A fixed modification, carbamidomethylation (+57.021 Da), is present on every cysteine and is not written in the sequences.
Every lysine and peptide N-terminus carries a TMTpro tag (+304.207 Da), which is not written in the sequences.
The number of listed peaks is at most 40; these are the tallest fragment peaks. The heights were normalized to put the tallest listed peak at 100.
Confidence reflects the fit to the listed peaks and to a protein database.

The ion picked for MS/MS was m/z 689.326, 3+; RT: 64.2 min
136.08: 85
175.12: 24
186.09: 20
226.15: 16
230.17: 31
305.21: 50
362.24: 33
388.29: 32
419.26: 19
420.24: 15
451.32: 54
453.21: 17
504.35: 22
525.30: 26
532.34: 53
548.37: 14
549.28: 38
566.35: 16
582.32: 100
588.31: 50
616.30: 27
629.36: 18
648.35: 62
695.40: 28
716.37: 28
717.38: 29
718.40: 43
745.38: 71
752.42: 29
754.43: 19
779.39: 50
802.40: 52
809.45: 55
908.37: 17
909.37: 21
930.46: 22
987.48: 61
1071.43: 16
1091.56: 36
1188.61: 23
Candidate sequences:
#1 GYGYGQGAGTLNM(ox)DRGE 0.60
#2 something else 0.40
Fragment assignments:
136.08: 85 "imm(Y)"
175.12: 24 "unassigned"
186.09: 20 "int. GAG"
226.15: 16 "unassigned"
230.17: 31 "unassigned"
305.21: 50 "cleaved tag"
362.24: 33 "b1"
388.29: 32 "unassigned"
419.26: 19 "unassigned"
420.24: 15 "unassigned"
451.32: 54 "unassigned"
453.21: 17 "unassigned"
504.35: 22 "unassigned"
525.30: 26 "b2"
532.34: 53 "unassigned"
548.37: 14 "unassigned"
549.28: 38 "unassigned"
566.35: 16 "unassigned"
582.32: 100 "b3"
588.31: 50 "unassigned"
616.30: 27 "unassigned"
629.36: 18 "unassigned"
648.35: 62 "unassigned"
695.40: 28 "unassigned"
716.37: 28 "unassigned"
717.38: 29 "a4"
718.40: 43 "unassigned"
745.38: 71 "b4"
752.42: 29 "unassigned"
754.43: 19 "unassigned"
779.39: 50 "unassigned"
802.40: 52 "b5"
809.45: 55 "unassigned"
908.37: 17 "unassigned"
909.37: 21 "unassigned"
930.46: 22 "b6"
987.48: 61 "b7"
1071.43: 16 "unassigned"
1091.56: 36 "unassigned"
1188.61: 23 "unassigned"

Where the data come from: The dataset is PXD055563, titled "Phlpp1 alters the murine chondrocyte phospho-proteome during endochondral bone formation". Species sampled: Mus musculus. Sample conditions: material: chondrocytes; extract: total protein (unenriched); fraction: 05. Digestion: trypsin. Tandem mass spectra were obtained on Orbitrap Fusion Lumos.